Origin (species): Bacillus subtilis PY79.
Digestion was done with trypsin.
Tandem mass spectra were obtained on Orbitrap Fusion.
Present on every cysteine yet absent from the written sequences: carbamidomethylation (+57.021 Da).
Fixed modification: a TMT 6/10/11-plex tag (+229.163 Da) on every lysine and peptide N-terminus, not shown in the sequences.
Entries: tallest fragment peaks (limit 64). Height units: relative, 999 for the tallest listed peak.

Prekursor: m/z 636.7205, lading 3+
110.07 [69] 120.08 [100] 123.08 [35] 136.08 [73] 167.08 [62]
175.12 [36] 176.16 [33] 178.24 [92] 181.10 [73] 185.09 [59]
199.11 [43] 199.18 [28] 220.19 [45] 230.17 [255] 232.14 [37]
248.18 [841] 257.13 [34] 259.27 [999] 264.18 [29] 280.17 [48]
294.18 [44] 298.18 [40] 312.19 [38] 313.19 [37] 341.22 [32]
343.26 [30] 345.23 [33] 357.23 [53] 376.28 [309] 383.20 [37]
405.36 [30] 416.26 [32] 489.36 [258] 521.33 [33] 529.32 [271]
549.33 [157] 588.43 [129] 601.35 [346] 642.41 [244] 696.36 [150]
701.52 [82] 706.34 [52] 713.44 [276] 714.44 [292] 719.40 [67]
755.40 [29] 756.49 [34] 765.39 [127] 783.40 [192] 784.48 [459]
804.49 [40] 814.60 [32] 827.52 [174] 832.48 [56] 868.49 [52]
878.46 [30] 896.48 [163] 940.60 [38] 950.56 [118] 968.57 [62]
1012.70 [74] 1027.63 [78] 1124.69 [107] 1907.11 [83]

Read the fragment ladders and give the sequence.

Taking the precursor at m/z 636.7205 with its charge of 3+, we get a neutral mass of 1907.140 Da.

y ladder (C-terminus first), start = water + proton (19.018):
y1 175.12: +156.10 = R
y2 232.14: +57.02 = G
y3 345.23: +113.09 = L/I
y4 416.26: +71.03 = A
y6 601.35: +185.09 = a gap that could be A + N, or G + Q
y7 714.44: +113.09 = L/I
y8 827.52: +113.08 = L/I
y9 940.60: +113.08 = L/I
y10 1027.63: +87.03 = S
y11 1124.69: +97.06 = P
End of the y ladder to MH+: 783.46 = an unresolved gap

With a proton (1.007) as the starting point, the b ladder from the N-terminus reads:
b1 343.26: +342.25 = L/I with the terminal +229.16
b? 529.32: +186.06 = a gap that could be W, or A + D, or E + G
b? 642.41: +113.09 = L/I
b? 713.44: +71.03 = A
b? 784.48: +71.04 = A
b? 968.57: +184.09 = a gap that could be P + S

Result: L(186.06 Da)LAAPSLLL(185.09 Da)ALGR, incomplete where a mass is shown. L is written for L/I.

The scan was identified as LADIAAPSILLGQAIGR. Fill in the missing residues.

186.06 Da is AD, whose residues add up to 186.064.
185.09 Da is GQ, whose residues add up to 185.080.
Total: 1907.141 Da calculated, 1907.140 Da from the precursor.

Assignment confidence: 0.99
Labelled peaks:
175.12  y1
232.14  y2
345.23  y3
416.26  y4
601.35  y6
714.44  y7
827.52  y8
940.60  y9
1027.63  y10
1124.69  y11
343.26  b1
529.32  b3
642.41  b4
713.44  b5
784.48  b6
968.57  b8
950.56  b8-H2O
756.49  a6
257.13  internal GQA
280.17  internal PSI-H2O
298.18  internal PSI
313.19  internal QAI
230.17  cleaved tag